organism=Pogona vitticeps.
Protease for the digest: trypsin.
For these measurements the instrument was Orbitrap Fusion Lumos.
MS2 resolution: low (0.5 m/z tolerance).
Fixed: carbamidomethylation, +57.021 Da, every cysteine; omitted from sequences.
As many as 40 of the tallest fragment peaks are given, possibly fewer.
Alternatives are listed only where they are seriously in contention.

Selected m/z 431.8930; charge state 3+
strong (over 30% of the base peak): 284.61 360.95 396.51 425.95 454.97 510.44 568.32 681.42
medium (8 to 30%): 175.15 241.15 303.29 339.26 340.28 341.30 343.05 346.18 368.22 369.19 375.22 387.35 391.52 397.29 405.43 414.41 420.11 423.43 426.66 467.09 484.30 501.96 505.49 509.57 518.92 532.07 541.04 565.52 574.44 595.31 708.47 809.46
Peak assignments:
y1+ 175.15
b2-NH3+ 241.15
y4++ 284.61
y2+ 303.29
y5++ 341.30
b3-H2O+ 368.22
b3-NH3+ 369.19
y6++ 405.43
b7-H2O++ 423.43
precursor-H2O+++ 425.95
y7++ 454.97
y8++ 518.92
y4+ 568.32
b5-H2O+ 595.31
y5+ 681.42
y6+ 809.46
Peptide: QEQVQLHQQR
Probability correct: 99%
PTMs: none
Calculated monoisotopic mass: 1292.6585 Da
Explained intensity: 47%
Bonds covered: 7 of 9
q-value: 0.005
Organism: Pogona vitticeps
Neutral mass: 1292.657 Da
Stretches of unproven order: Q1-E2, H7-Q8